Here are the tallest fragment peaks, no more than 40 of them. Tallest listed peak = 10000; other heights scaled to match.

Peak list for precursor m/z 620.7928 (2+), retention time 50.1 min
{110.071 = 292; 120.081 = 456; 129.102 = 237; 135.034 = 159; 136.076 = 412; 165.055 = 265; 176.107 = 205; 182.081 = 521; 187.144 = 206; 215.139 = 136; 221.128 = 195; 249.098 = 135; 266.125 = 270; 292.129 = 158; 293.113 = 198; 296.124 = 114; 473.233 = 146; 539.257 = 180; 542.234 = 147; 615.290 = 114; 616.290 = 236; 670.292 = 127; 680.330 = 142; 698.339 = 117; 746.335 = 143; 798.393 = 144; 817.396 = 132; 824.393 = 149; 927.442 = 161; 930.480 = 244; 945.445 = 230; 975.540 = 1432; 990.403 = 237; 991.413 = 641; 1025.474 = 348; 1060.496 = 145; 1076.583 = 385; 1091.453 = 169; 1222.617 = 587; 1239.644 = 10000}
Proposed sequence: HQFEQKFNY (0.99)
Modifications: none
Elemental formula: C58H77N15O16
Precursor error: +3.0 ppm
Bonds covered: 6 of 8
Source protein: Ubiquitin conjugation factor E4 A (UBE4A, Q14139)
Location: 736-744
Organism: Homo sapiens
Precursor neutral mass: 1239.571 Da
Fragment annotation: y1 at 182.081, y2 at 296.124, b2 at 266.125, b4 at 542.234, b5 at 670.292, b6 at 798.393, b7++ at 473.233, b2-NH3 at 249.098, b7-H2O at 927.442, immonium H at 110.071, immonium F at 120.081, immonium Y at 136.076

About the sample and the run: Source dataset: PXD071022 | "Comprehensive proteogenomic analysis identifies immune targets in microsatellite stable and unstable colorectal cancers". organism=Homo sapiens. The sample: material: primary tumor tissue (colon); clinical group: colorectal adenocarcinoma; extract: HLA class I peptides (W6/32 immunoprecipitation). The workflow contained no protease digestion step. Acquisition was done on Orbitrap Ascend.